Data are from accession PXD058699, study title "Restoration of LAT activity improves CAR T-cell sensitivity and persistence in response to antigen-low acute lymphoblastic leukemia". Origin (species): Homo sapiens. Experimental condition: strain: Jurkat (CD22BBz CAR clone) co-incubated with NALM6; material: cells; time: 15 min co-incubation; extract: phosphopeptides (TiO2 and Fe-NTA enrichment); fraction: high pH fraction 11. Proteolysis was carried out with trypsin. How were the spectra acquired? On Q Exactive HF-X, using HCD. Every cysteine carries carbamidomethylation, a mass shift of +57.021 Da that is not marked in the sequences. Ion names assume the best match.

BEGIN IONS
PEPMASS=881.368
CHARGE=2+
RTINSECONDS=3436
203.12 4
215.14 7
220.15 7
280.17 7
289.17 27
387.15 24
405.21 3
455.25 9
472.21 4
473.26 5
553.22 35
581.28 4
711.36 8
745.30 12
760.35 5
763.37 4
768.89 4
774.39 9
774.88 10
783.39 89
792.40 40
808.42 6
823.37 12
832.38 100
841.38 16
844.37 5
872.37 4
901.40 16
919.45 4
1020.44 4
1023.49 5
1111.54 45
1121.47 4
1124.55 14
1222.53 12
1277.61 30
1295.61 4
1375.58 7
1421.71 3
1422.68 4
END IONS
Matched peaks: 472.21 = y3 +MCR(+6) | 745.30 = y6 +GSE | 844.37 = y7 +V | 901.40 = y8 +G | 1111.54 = y10 +PI | 1375.58 = y12 +PS(ph) | 220.15 = b2 +GR(+6) | 387.15 = b3 +S(ph) | 1277.61 = y12-H3PO4 | 203.12 = b2-NH3 | 289.17 = b3-H3PO4 | 553.22 = b5-H3PO4 | 763.37 = b7-H3PO4 | 919.45 = b9-H3PO4 | 832.38 = prec-H3PO4++ | 872.37 = prec-H2O++
Match: GR(+6)S(ph)PS(ph)PIGVGSEMCR(+6) [0.99]
Calculated monoisotopic mass: 1760.7179 Da; Share of listed intensity explained: 53%; Cleavages seen: 7 of 14; Protein: Microtubule cross-linking factor 1 (MTCL1, Q9Y4B5); Position in protein: 1810-1824; Neutral mass: 1760.721 Da